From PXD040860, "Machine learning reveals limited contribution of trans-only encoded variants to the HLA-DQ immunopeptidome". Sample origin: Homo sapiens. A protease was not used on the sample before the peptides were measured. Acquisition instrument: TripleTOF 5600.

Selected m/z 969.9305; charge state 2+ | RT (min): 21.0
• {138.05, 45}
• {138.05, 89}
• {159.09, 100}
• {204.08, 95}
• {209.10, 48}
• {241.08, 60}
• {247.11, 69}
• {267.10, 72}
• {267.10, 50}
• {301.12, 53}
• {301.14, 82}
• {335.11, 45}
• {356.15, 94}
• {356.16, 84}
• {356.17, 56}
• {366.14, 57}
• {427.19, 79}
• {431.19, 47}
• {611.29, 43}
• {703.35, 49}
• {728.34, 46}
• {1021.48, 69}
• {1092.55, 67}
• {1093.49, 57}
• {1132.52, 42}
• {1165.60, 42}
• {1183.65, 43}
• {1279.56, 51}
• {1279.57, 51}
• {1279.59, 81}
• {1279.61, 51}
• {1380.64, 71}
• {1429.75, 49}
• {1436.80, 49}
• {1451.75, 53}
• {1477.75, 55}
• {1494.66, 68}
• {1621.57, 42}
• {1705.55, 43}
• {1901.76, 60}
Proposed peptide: EEWNTGETYTCVVAHEA (high)
Mods: none; Formula: C83H119N21O31S; Monoisotopic mass: 1937.8102 Da; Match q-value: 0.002; Species: Homo sapiens; Residues whose order the peaks leave open: E1-W3, G6-E7, T8-T10, C11-V13, H15-A17
Explained peaks:
356.16  y3
427.19  y4
1380.64  y13
1494.66  y14
241.08  b2-H2O
1093.49  y10
1279.56  y12
728.34  y7